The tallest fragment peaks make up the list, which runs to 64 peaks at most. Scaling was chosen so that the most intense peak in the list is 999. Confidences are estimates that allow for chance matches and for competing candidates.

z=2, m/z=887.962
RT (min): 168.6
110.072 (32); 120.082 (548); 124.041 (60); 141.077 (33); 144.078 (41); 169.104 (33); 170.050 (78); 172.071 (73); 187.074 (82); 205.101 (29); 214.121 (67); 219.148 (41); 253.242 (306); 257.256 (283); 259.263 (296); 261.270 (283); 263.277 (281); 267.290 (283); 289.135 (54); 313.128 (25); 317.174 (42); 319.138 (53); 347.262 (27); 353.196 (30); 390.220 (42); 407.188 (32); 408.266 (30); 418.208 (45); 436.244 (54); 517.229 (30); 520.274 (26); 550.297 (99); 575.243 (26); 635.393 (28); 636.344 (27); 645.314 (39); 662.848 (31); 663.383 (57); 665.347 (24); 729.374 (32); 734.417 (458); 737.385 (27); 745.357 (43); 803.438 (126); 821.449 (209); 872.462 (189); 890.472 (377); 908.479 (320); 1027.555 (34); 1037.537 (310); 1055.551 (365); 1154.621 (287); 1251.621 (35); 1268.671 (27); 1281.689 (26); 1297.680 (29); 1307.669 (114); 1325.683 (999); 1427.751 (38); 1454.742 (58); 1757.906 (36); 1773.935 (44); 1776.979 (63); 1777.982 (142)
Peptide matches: {"(tmtpro)-MNLASSFVNGFVNA": "99%"}
PTMs: a TMTpro tag on the N-terminus
Molecular formula: C73[13C]7H124N18[15N]2O23S
Theoretical neutral mass: 1773.9044 Da
Explained intensity: 59%
Termini: one end was not made by the enzyme
Residues whose order the peaks leave open: M1-N2, F11-A14
Fragment assignments: [(550.297, "b2"), (663.383, "b3"), (734.417, "b4"), (821.449, "b5"), (908.479, "b6"), (1055.551, "b7"), (1154.621, "b8"), (1268.671, "b9"), (1325.683, "b10"), (187.074, "y2-17"), (803.438, "b5-18"), (890.472, "b6-18"), (1037.537, "b7-18"), (1251.621, "b9-17"), (1307.669, "b10-18"), (1454.742, "b11-18"), (635.393, "a3"), (1027.555, "a7"), (1297.680, "a10"), (144.078, "NG-28 internal"), (172.071, "NG internal"), (319.138, "NGF internal"), (418.208, "FVNG internal"), (120.082, "imm F")]

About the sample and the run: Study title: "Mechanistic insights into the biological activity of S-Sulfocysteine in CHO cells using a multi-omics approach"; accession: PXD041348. The origin of the sample is Cricetulus griseus. Sample details: run type: fraction series; strain: CHO-K1 GS; material: cells; extract: tryptic peptides, high pH reversed-phase fraction; fraction: fraction 4. Cleaved with trypsin. Instrument used: timsTOF Pro.